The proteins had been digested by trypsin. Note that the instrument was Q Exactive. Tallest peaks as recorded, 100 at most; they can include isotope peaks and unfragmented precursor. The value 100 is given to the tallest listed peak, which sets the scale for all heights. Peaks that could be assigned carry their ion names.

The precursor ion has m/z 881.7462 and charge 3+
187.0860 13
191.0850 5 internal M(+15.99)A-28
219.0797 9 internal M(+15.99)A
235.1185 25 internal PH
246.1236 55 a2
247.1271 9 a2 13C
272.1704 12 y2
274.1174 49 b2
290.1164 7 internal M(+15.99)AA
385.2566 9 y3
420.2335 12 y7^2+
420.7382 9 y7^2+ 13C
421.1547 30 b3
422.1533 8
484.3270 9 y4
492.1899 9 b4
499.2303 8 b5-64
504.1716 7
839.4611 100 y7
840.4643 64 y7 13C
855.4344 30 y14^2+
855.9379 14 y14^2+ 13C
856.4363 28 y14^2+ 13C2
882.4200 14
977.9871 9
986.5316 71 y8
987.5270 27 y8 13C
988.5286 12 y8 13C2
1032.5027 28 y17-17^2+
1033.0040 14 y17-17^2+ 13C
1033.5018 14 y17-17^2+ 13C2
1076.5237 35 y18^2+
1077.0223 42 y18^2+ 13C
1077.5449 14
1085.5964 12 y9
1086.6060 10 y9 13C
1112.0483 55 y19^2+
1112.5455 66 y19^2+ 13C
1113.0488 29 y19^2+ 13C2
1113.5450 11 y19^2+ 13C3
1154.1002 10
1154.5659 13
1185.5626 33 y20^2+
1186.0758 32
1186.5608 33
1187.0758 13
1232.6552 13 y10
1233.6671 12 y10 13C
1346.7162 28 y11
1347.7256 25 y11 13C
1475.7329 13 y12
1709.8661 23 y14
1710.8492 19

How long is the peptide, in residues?
22 residues in total.

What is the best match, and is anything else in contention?
SWM(+15.99)AAQDQPHENFVFPEEVLPR
ID confidence: firm

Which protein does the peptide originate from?
Photosystem II D2 protein (psbD, A0T0T0, Thalassiosira pseudonana), residues 326 to 347.

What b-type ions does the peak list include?
b2, b3 and b4.

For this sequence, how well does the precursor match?
Referenced to the computed m/z of 881.7481, the error is -2.1 ppm.

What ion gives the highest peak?
At m/z 839.4611: y7, corresponding to the last 7 residues (PEEVLPR), charge 1+.